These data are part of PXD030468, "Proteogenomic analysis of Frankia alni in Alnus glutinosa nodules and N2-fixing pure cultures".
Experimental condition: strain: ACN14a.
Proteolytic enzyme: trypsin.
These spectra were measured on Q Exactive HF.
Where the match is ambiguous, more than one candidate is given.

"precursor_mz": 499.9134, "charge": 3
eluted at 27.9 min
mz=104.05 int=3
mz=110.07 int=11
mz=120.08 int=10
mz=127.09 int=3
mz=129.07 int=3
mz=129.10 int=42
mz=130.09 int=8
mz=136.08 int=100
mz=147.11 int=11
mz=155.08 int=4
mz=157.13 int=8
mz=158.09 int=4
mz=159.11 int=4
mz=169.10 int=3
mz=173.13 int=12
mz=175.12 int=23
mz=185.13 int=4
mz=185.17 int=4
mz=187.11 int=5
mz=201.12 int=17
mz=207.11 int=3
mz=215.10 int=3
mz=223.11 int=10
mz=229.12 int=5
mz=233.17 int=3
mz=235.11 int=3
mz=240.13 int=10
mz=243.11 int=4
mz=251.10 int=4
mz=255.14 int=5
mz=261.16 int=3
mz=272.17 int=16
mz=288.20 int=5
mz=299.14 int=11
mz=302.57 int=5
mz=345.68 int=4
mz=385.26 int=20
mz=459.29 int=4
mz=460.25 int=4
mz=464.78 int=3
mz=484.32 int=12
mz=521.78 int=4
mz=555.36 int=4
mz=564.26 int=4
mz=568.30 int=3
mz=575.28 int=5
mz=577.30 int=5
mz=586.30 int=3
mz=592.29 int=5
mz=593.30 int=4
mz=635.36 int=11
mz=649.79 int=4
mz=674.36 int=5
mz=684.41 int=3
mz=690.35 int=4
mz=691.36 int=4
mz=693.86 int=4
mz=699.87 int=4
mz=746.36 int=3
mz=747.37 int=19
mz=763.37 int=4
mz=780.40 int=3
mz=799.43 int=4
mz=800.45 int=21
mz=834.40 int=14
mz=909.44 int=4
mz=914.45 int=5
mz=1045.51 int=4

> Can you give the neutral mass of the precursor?
Neutral mass = 3 × (m/z − 1.00728) = 1496.718 Da.

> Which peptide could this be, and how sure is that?
YYEKDDEAVLPR
Reliability: very high

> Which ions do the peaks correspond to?
175.12 [y(1)], 272.17 [y(2)], 385.26 [y(3)], 484.32 [y(4)], 555.36 [y(5)], 684.41 [y(6)], 799.43 [y(7)], 914.45 [y(8)], 521.78 [y(9)++], 586.30 [y(10)++], 158.09 [y(1)-NH3], 255.14 [y(2)-NH3], 577.30 [y(10)-H2O++], 299.14 [a(2)], 136.08 [imm Y]

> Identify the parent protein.
Dihydroxy-acid dehydratase (ilvD, Q0RAS3), residues 234 to 245.

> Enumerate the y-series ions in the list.
y1, y2, y3, y4, y5, y6, y7, y8, y9 and y10.